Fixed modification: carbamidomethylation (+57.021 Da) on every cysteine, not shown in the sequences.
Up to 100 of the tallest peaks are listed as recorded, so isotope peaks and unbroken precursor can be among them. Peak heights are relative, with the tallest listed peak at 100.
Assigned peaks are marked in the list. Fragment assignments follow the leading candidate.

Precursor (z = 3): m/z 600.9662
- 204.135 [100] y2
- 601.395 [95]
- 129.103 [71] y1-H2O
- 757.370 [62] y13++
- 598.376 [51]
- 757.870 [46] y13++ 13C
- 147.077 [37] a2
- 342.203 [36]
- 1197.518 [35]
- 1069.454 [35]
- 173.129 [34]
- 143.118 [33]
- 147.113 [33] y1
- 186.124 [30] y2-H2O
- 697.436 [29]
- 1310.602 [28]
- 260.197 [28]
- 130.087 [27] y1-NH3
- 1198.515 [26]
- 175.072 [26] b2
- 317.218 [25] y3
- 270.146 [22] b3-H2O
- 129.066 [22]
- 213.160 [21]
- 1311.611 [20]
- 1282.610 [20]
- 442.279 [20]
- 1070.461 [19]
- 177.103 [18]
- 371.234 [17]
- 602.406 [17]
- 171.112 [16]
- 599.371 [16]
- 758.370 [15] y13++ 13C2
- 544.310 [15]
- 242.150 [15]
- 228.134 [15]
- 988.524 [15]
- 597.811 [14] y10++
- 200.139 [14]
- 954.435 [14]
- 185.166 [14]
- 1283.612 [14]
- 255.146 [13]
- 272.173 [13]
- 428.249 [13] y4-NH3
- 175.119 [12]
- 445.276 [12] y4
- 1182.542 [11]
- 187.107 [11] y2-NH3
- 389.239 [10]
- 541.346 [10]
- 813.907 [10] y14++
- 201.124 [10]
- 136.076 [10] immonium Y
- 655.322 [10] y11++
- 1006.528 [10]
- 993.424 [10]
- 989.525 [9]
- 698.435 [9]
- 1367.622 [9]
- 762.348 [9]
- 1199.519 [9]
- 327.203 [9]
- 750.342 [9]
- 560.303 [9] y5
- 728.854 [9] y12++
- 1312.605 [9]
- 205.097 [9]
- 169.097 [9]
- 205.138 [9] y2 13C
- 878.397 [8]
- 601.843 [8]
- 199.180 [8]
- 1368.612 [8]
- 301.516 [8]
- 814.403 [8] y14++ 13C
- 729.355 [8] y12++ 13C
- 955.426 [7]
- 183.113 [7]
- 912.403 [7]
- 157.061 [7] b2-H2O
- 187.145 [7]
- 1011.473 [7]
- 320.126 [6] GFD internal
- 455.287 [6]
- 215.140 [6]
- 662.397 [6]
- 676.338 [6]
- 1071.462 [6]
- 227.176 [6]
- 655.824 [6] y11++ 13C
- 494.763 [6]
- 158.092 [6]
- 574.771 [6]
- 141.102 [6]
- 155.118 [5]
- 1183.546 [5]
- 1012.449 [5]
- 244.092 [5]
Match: SSIGFDSLRYDDQIGK - 99%
Mods: none
Monoisotopic mass: 1799.8690 Da
Intensity explained: 37%
Order not shown by the fragments: S7-D11

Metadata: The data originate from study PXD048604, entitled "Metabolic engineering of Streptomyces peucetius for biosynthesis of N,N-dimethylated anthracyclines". The origin of the sample is Streptomyces peucetius subsp. caesius. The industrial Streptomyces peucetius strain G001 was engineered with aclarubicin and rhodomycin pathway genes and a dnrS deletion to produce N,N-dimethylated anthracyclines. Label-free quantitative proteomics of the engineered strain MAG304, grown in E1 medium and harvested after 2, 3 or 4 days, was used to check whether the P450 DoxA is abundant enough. Enzyme: trypsin. Instrument and fragmentation method: Q Exactive HF, HCD.